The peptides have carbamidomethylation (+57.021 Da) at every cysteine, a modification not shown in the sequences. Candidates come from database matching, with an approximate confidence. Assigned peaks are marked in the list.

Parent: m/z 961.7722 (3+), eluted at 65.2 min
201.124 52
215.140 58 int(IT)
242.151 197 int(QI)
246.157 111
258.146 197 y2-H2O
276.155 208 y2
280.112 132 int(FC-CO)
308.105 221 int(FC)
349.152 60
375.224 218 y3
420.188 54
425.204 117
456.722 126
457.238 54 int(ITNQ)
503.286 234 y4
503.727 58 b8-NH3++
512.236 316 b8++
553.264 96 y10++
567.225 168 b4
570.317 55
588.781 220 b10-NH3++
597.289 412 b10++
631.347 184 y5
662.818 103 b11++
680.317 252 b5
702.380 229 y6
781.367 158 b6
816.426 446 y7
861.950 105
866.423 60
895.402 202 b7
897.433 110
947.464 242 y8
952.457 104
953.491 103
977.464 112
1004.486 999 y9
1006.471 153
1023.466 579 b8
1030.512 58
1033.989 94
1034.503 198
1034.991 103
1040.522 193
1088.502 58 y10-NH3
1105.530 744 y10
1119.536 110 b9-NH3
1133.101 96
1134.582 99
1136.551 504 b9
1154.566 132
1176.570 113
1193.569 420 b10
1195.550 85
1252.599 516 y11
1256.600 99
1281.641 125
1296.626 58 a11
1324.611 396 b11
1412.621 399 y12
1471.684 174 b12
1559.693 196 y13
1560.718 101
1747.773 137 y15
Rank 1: NWEHITNQIGMFCFTGMNAQQVEK (prob. 99%)
Chemical formula: C125H187N35O38S3; Calculated mass: 2882.2938 Da; Share of listed intensity explained: 78%; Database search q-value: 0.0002; Protein: Aspartate aminotransferase (PSYICH_LOCUS13423, A0A9P0D3T5); Location: 364-387; Organism: Psylliodes chrysocephalus; Order not fixed by the main ion series: N1-H4, E23-K24

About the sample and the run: Source species: Psylliodes chrysocephalus. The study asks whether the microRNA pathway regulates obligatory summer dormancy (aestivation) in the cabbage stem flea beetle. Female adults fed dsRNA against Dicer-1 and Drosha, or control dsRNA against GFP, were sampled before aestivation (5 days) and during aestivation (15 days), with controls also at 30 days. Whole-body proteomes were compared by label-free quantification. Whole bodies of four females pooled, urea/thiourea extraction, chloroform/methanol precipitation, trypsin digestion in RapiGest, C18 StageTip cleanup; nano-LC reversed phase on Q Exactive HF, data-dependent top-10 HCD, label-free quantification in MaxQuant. Sample details: material: whole body, adult females (pool of 4). Proteins were subjected to digestion with trypsin. How were the ions fragmented? By HCD.